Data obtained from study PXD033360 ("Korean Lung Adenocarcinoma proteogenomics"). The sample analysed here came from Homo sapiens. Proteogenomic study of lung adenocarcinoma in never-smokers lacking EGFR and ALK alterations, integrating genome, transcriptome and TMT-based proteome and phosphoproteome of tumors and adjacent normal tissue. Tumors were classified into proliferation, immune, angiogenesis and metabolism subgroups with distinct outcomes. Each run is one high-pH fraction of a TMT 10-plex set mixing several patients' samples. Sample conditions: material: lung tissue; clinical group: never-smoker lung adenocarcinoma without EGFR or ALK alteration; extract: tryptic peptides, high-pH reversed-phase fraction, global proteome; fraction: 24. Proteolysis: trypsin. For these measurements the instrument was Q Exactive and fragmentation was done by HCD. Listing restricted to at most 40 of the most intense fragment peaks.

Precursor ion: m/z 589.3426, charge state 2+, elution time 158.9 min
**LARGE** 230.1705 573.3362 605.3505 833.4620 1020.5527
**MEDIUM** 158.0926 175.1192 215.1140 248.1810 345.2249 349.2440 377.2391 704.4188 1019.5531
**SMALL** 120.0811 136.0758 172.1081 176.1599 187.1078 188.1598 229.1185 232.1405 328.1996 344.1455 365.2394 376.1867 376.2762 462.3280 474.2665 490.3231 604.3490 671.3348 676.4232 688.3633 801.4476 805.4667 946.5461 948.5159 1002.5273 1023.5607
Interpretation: (tmt)-FLDVELGR
How sure: secure, 99%
Molecular formula: C51[13C]4H89N12[15N]O15
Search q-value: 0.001
Source protein: Cystatin-C (CST3, P01034)
Taxon: Homo sapiens
Neutral mass: 1176.671 Da
Termini: one end was not made by the enzyme
Residues whose order the peaks leave open: none
Fragment ions: 175.1192 (y1) | 232.1405 (y2) | 345.2249 (y3) | 474.2665 (y4) | 573.3362 (y5) | 688.3633 (y6) | 801.4476 (y7) | 377.2391 (b1) | 490.3231 (b2) | 605.3505 (b3) | 704.4188 (b4) | 833.4620 (b5) | 946.5461 (b6) | 158.0926 (y1-NH3) | 215.1140 (y2-NH3) | 328.1996 (y3-NH3) | 671.3348 (y6-NH3) | 349.2440 (a1) | 462.3280 (a2) | 676.4232 (a4) | 805.4667 (a5) | 229.1185 (internal-LD) | 344.1455 (internal-DVE) | 120.0811 (F immonium) | 230.1705 (intact tag)